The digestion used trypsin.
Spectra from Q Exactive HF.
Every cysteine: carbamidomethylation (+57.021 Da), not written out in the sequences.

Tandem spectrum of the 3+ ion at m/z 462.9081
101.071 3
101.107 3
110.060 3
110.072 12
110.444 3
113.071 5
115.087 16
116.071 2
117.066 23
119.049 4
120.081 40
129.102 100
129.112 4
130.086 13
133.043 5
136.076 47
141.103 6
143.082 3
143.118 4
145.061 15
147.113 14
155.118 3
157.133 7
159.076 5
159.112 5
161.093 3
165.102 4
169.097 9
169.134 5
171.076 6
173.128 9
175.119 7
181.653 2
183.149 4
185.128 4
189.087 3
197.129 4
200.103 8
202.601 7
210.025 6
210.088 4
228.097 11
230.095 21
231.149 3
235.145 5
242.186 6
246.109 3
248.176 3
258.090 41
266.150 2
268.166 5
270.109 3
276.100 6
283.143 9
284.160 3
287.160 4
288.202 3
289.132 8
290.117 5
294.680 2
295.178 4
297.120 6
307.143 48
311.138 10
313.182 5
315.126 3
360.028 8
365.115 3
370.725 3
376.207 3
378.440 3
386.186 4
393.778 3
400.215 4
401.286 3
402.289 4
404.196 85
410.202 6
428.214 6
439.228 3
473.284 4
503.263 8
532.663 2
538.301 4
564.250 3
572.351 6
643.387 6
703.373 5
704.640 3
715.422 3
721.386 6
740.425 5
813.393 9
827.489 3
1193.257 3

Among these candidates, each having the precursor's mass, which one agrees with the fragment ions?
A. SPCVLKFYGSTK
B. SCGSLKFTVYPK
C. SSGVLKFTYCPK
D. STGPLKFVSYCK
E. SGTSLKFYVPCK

E, which is SGTSLKFYVPCK. Matched b and y ions by option: 1 for A, 1 for B, 4 for C, 4 for D and 9 for E.

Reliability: almost certain
Fragment ions:
mz,ion
129.102,y1-H2O
404.196,y3
307.143,y2
136.076,Y immonium
258.090,internal-PC
120.081,F immonium
117.066,a2
230.095,internal-PC-CO
145.061,b2
147.113,y1
130.086,y1-NH3
228.097,b3-H2O
311.138,internal-FY
283.143,internal-FY-CO
813.393,y6
503.263,y4
289.132,y2-H2O
202.601,y3++
428.214,b5-H2O
171.076,internal-TS-H2O
242.186,internal-LK
721.386,b7
703.373,b7-H2O
290.117,y2-NH3
159.076,internal-GT
133.043,C(cam) immonium
169.134,internal-VP-CO
386.186,y3-H2O
538.301,internal-KFYV
197.129,internal-VP
246.109,b3
189.087,internal-TS
161.093,internal-TS-CO
101.107,K immonium
315.126,b4-H2O